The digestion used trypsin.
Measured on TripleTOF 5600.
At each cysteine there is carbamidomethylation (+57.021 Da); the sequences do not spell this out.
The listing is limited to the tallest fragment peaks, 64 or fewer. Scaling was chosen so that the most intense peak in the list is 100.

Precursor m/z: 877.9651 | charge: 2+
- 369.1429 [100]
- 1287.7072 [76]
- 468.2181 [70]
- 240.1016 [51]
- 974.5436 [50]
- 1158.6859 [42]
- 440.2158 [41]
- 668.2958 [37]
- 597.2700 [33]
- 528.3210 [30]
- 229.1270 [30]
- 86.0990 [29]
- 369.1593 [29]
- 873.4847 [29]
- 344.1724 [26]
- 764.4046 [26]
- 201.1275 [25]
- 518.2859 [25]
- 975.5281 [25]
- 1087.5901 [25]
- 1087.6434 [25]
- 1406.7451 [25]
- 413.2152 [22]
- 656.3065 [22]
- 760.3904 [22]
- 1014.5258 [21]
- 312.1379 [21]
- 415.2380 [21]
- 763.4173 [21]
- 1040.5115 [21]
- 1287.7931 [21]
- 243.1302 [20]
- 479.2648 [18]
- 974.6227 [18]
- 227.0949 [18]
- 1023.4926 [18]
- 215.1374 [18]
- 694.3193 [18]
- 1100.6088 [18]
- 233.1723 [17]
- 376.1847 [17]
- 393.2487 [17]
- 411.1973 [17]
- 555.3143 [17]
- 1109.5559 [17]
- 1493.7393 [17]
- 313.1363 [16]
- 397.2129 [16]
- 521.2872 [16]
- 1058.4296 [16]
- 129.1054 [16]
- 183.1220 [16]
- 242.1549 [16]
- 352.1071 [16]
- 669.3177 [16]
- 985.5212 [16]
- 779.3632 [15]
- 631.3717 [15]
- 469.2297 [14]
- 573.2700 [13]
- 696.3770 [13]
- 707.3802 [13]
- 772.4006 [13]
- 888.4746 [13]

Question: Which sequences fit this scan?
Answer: (pyro)-QQEVEAITLELEELK
Conf.: very high, 99%
Lower-ranked matches: none in contention

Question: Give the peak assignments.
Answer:
86.0990  imm(L/I)
240.1016  b2
352.1071  b3-NH3
369.1429  b3
440.2158  a4
468.2181  b4
479.2648  y8-NH3++
518.2859  y4
631.3717  y5
668.2958  b6
873.4847  y7
974.5436  y8
1087.6434  y9
1158.6859  y10
1287.7072  y11

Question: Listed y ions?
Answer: y4, y5, y7, y8, y9, y10 and y11.

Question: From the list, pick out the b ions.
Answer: b2, b3, b4 and b6.

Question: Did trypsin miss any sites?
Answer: There are none.